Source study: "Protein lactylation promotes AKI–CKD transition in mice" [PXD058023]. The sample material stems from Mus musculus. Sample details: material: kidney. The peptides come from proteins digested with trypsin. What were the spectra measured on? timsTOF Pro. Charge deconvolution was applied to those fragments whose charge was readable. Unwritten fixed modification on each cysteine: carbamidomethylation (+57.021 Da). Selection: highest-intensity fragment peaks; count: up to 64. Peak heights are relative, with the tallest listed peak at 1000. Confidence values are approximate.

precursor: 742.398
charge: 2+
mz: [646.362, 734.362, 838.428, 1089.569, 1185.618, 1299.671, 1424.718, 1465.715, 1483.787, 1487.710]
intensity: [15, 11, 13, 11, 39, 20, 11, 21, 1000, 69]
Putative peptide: ALNPHIGYDK(+86.04)AAK
Match probability: 35%
Lower-ranked matches: none in contention
Observed mass: 1482.781 Da
What each peak is:
b(6)	646.362
y(7)	838.428
y(10)	1185.618
y(11)	1299.671
parent	1483.787